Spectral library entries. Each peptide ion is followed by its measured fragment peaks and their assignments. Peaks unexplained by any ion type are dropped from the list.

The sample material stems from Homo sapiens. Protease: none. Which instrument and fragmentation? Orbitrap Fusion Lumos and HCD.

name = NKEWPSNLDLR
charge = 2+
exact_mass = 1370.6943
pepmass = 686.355
#Product m/z,Rel. Int.,assignment
226.118,198,b2-NH3
243.145,210,b2
288.203,378,y2
354.177,148,b3-H2O
372.187,269,b3
530.272,52,a4
558.268,154,b4
717.391,57,y6
797.422,48,y7-NH3
814.442,1000,y7
1000.521,669,y8
1084.507,67,b9
1111.552,56,y9-H2O
1129.563,452,y9
How sure: 0.99

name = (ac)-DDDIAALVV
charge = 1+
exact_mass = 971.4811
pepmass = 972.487
#Product m/z,Rel. Int.,assignment
158.045,26,b1
185.128,23,internal IA
217.154,19,y2
231.061,55,internal DD
256.165,47,internal IAA
273.071,30,b2
388.098,306,b3
473.187,263,a4
483.173,51,b4-H2O
501.183,710,b4
554.210,40,b5-H2O
572.220,1000,b5
643.257,274,b6
756.342,23,b7
How sure: 0.99

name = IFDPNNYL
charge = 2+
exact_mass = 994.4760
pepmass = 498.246
#Product m/z,Rel. Int.,assignment
120.081,99,immonium F
132.102,198,y1
136.076,1000,immonium Y
212.103,140,internal PN
233.165,170,a2
261.159,72,b2
295.165,88,y2
326.146,252,internal PNN
327.130,50,internal DPN
376.186,157,b3
441.173,98,internal DPNN
489.208,76,internal PNNY
587.284,105,b5
603.277,61,y5-NH3
684.299,77,b6-NH3
701.326,275,b6
847.364,30,b7-NH3
864.390,40,b7
How sure: 0.98

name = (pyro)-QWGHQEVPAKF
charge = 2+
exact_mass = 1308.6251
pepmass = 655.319
#Product m/z,Rel. Int.,assignment
110.071,61,immonium H
120.081,106,immonium F
166.086,36,y1
169.097,68,internal PA
200.140,82,internal AK
294.181,222,y2
297.192,292,internal PAK
365.219,53,y3
462.271,362,y4
464.204,94,b8-H2O²⁺
492.199,155,b4
509.225,55,internal WGHQ
561.341,36,y5
620.256,208,b5
646.309,84,prec-H2O²⁺
721.307,51,a6
749.300,627,b6
818.439,45,y7
820.374,207,a7
830.361,38,b7-H2O
831.348,46,b7-NH3
848.368,1000,b7
945.423,99,b8
988.460,45,a9
999.436,46,b9-NH3
1016.459,307,b9
How sure: 0.99